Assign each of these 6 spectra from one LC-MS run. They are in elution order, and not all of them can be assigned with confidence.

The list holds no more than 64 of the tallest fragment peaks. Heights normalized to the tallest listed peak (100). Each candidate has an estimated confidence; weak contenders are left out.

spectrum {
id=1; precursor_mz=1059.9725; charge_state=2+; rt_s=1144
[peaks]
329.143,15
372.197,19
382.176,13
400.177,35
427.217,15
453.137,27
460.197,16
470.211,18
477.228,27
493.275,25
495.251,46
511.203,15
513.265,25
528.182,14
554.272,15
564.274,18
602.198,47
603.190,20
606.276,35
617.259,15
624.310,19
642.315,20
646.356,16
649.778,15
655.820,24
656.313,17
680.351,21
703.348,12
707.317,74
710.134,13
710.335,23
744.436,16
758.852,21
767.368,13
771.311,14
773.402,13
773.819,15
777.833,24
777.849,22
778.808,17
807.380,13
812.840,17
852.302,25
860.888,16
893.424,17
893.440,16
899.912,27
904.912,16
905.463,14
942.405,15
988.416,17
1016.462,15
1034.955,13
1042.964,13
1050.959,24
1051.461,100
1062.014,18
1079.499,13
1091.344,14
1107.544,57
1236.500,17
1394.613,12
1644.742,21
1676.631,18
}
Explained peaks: 477.228 y4; 606.276 y5; 707.317 y6; 893.424 y8; 329.143 b3; 400.177 b4; 513.265 b5; 460.197 y4-17; 382.176 b4-18; 495.251 b5-18; 710.335 b7-18; 767.368 b8-18; 1394.613 b14-18; 1050.959 prec-18^2; 1051.461 prec-17^2
ID: VDNALQSGN(-nh3)SQESVTEQDSK (25%); alternatively VDNALQSGNSQ(-nh3)ESVTEQDSK (10%)
The site of the modification is ambiguous.

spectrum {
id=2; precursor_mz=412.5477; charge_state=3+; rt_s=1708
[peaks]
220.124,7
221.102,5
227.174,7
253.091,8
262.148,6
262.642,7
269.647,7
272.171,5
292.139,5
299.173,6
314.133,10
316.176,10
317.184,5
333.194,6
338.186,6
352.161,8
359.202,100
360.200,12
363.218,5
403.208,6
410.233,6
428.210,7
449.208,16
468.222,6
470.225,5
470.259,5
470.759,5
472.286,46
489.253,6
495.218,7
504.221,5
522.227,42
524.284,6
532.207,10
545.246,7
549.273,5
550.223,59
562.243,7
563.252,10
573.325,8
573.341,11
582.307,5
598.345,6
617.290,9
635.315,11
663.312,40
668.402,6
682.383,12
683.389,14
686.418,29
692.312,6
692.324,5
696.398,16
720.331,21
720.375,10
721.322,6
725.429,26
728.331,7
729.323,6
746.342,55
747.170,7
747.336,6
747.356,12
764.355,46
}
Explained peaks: 262.148 y2; 359.202 y3; 472.286 y4; 686.418 y6; 550.223 b5; 663.312 b6; 764.355 b7; 668.402 y6-18; 746.342 b7-18; 522.227 a5; 635.315 a6
ID: ESVD(-h2o)HLTIPSR (35%); alternatively ES(-h2o)VDHLTIPSR (30%); alternatively E(-h2o)SVDHLTIPSR (20%)
The site of the modification is ambiguous.

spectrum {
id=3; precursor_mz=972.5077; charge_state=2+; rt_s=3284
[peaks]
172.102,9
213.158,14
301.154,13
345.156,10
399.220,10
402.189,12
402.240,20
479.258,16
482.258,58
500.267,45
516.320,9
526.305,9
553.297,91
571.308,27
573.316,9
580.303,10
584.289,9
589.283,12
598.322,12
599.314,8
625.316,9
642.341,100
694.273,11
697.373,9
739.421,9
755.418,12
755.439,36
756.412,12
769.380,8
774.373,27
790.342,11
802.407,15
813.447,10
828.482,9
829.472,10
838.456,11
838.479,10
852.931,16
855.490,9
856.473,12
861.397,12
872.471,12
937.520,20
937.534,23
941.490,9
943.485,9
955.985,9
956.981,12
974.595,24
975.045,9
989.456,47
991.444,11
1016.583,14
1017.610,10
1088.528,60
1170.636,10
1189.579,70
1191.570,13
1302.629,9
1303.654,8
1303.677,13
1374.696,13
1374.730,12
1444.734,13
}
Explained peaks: 402.240 y3; 774.373 y6; 861.397 y7; 989.456 y8; 1088.528 y9; 1189.579 y10; 1444.734 y13; 399.220 b4; 500.267 b5; 571.308 b6; 642.341 b7; 755.439 b8; 856.473 b9; 1170.636 b12; 482.258 b5-18; 553.297 b6-18; 838.456 b9-18; 937.534 b10-18; 213.158 a2; 828.482 a9
ID: (+26)-TLTGTAALTVQSQEDNLR (90%)
Explained intensity: 58%; Cleavages seen: 10 of 17; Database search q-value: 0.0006

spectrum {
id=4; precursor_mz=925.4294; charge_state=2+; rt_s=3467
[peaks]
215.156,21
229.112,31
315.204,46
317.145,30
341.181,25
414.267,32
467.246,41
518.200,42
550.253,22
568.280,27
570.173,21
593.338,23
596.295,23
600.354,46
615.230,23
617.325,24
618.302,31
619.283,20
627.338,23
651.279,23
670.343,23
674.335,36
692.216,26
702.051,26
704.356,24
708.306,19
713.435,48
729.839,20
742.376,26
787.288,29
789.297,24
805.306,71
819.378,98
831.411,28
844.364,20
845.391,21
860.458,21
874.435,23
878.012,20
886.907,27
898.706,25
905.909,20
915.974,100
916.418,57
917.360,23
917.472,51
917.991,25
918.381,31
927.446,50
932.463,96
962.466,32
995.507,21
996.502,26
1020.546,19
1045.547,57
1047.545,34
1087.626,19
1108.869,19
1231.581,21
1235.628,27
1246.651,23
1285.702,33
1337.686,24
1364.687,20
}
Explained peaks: 617.325 y5; 704.356 y6; 819.378 y7; 932.463 y8; 1045.547 y9; 518.200 b4; 805.306 b7; 918.381 b8; 787.288 b7-18; 916.418 prec-18^2
ID: IC(cam)EDSAEILDSDVLDR (75%)

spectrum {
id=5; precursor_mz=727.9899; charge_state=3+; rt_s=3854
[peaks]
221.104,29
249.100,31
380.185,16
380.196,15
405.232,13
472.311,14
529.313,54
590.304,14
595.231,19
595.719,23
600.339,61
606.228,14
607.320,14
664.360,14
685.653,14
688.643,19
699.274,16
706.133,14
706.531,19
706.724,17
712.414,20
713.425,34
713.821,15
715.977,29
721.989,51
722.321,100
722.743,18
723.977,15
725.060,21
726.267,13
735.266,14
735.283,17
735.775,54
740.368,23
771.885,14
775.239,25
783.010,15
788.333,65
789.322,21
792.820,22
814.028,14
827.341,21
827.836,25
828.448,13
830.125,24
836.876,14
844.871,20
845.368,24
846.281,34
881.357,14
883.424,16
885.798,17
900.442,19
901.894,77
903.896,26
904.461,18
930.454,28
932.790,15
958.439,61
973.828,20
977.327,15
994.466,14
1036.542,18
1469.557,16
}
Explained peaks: 529.313 y5; 600.339 y6; 713.425 y7; 828.448 y8; 788.333 y14^2; 844.871 y15^2; 901.894 y16^2; 958.439 y17^2; 380.196 b3; 607.320 b5; 1469.557 b12; 735.283 b12^2; 827.341 b14^2; 249.100 b2-18; 590.304 b5-17; 595.231 b10-18^2; 595.719 b10-17^2; 726.267 b12-18^2; 721.989 prec-18^3; 722.321 prec-17^3; 827.836 b14^2 iso1; 845.368 y15^2 iso1
ID: EHINLGC(cam)DMDFDIAGPSIR and a sodium ion in place of a proton (+21.982 Da), position not fixed by the fragments (40%)

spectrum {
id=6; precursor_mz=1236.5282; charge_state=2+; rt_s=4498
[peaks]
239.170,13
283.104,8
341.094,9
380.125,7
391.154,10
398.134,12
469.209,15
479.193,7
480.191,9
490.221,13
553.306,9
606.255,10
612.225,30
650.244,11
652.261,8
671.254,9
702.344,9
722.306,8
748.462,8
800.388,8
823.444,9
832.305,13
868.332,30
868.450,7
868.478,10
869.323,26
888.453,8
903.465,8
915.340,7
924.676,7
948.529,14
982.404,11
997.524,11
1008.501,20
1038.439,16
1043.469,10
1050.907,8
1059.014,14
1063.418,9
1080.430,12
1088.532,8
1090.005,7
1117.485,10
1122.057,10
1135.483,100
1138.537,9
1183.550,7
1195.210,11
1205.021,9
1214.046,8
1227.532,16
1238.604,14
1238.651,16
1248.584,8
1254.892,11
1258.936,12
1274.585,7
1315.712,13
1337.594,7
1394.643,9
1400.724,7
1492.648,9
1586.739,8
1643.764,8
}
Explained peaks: 490.221 y4; 650.244 y5; 868.332 y7; 1038.439 y9; 1135.483 y10; 1248.584 y11; 398.134 b3; 612.225 b5; 832.305 b7; 1080.430 b9; 1337.594 b12; 1117.485 y10-18; 380.125 b3-18; 479.193 b4-18; 915.340 b8-18; 1063.418 b9-17; 1586.739 b15-18; 1227.532 prec-18^2; 469.209 int. GYTF
ID: M(ox)YSVN(deam)GYTFGSLPGLSMC(cam)AEDR (90%)
Chemical formula: C105H158N26O37S3; Explained intensity: 42%; Cleavages seen: 10 of 21; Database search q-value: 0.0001

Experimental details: Taxonomy: Homo sapiens. Sample conditions: material: esophagogastric junction tissue. Digest: trypsin. The instrument in this experiment was autoflex.